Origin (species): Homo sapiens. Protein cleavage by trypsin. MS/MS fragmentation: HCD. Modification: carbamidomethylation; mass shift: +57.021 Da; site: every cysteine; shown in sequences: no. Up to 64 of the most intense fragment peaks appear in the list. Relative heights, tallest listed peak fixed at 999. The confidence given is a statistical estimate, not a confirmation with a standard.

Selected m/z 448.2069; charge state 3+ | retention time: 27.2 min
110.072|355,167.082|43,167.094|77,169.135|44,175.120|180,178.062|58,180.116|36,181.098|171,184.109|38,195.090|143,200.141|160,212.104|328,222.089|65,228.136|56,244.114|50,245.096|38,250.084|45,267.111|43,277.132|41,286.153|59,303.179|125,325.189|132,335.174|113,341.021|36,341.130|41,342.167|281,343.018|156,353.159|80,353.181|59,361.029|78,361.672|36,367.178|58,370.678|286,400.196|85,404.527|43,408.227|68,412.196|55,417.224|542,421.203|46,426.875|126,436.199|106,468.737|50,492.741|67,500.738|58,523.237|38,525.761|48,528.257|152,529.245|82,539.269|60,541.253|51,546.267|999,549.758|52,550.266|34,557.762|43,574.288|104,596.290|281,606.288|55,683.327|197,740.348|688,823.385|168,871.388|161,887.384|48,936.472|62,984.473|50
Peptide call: M[Oxidation]PNLMGHENQR
Assignment confidence: near certain, 98%
PTMs: oxidation on M1
Intensity explained: 78%
Bond coverage: 9 of 10
Protein: Frizzled-10 (FZD10, Q9ULW2)
Location: 52-62
Organism: Homo sapiens
Neutral mass: 1341.599 Da
Peak identities:
imm. H	110.07
internal GH-CO	167.09
y(1)	175.12
b(2)-CH4SO	181.10
internal PN-CO	184.11
internal GH	195.09
internal NL-CO	200.14
internal PN	212.10
internal NL	228.14
b(2)	245.10
internal HE	267.11
y(2)-NH3	286.15
y(2)	303.18
internal PNL	325.19
b(3)-H2O	341.13
y(5)(2+)	342.17
y(6)-H2O(2+)	361.67
y(6)(2+)	370.68
y(3)-NH3	400.20
b(4)-CH4SO	408.23
y(3)	417.22
precursor-CH4SO(3+)	426.88
y(7)(2+)	436.20
y(8)(2+)	492.74
y(4)-H2O	528.26
y(4)-NH3	529.25
b(5)-CH4SO	539.27
y(9)-NH3(2+)	541.25
y(4)	546.27
y(9)(2+)	549.76
b(6)-CH4SO	596.29
y(5)	683.33
y(6)	740.35
y(7)	871.39
y(8)	984.47